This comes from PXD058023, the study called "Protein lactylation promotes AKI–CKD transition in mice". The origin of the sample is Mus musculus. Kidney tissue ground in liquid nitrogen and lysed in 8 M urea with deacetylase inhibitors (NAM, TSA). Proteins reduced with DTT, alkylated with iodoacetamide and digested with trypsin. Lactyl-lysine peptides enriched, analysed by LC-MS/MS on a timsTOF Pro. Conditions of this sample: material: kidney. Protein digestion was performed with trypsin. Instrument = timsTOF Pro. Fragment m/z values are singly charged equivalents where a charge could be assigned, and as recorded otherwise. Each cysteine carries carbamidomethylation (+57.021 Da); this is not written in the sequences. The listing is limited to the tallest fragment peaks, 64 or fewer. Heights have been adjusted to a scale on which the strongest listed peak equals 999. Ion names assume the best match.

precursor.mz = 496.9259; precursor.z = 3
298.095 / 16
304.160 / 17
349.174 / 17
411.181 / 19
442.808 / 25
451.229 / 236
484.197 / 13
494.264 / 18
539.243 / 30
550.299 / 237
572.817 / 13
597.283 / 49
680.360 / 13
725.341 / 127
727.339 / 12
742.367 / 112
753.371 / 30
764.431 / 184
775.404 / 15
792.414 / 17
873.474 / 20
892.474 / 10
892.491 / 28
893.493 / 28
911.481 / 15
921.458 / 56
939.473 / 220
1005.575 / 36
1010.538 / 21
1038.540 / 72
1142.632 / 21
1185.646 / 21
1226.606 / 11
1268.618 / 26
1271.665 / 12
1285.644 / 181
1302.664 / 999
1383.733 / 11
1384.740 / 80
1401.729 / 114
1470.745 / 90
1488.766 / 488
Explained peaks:
m/z 304.160: y2 +ER
m/z 451.229: y3 +F
m/z 550.299: y4 +V
m/z 764.431: y5 +K[+86.0368]
m/z 892.491: y6 +Q
m/z 1005.575: y7 +L
m/z 1142.632: y8 +H
m/z 1302.664: y9 +C
m/z 1401.729: y10 +V
m/z 484.197: b4
m/z 597.283: b5 +L
m/z 725.341: b6 +Q
m/z 939.473: b7 +K[+86.0368]
m/z 1038.540: b8 +V
m/z 1285.644: y9-17
m/z 1383.733: y10-18
m/z 921.458: b7-18
m/z 911.481: a7
m/z 1488.766: precursor
m/z 298.095: int(CH)
m/z 411.181: int(CHL)
m/z 539.243: int(CHLQ)
m/z 893.493: y6 isotope
Candidate sequences:
* SVCHLQK[+86.0368]VFER (90%)
PTMs: hydroxyisobutyrylation on K7
Calculated mass: 1487.7555 Da
Share of listed intensity explained: 85%
Backbone bonds with an ion: 9 of 10
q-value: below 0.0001
From protein: Annexin A2 (Anxa2, P07356)
Residues: 221-231
Measured neutral mass: 1487.756 Da